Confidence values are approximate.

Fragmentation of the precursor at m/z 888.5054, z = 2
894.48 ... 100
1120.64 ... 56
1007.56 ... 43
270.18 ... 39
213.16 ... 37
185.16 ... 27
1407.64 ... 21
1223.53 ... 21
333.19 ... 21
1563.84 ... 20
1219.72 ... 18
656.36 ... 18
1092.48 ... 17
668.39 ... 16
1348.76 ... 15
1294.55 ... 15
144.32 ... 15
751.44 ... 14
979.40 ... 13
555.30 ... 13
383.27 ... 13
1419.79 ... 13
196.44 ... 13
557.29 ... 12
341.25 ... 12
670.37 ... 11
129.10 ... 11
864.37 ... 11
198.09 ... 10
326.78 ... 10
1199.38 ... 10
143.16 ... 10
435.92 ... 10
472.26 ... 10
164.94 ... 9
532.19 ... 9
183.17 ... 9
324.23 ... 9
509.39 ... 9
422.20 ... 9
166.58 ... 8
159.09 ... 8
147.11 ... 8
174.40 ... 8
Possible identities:
  LVGSAEVLLPELPWPR | confident, 99%
Precursor error: -1.1 ppm
Cleavages seen: 10 of 15
Source protein: Dipeptidyl peptidase 3 (DPP3, A0A671VIP8)
Taxon: Sparus aurata
Measured neutral mass: 1774.996 Da
What each peak is:
imm. W 159.09
a2+ 185.16
b2+ 213.16
b3+ 270.18
int LLP 324.23
y4+ 555.30
b6+ 557.29
b7+ 656.36
y5+ 668.39
b8-H2O+ 751.44
y7+ 894.48
y8+ 1007.56
y9+ 1120.64
y10+ 1219.72
y11+ 1348.76
y12+ 1419.79
y14+ 1563.84
Probably co-isolated: VLGVLAMIDEGETDWK (2+, m/z 888.45): y1+ 147.11, y2+ 333.19, y7+ 864.37, y8+ 979.40, y9+ 1092.48, y10+ 1223.53, y11+ 1294.55, y12+ 1407.64

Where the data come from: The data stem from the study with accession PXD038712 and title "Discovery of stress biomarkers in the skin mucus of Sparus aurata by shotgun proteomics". The analysed material came from Sparus aurata. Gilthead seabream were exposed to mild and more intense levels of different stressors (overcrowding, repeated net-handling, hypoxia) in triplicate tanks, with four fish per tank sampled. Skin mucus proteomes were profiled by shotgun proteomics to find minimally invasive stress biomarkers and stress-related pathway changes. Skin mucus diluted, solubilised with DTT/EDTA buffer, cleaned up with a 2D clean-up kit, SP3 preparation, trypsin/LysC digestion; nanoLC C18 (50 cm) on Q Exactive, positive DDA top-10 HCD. Recorded for this sample: material: skin mucus; treatment: hypoxia. Proteins were cut into peptides with trypsin. The data come from Q Exactive.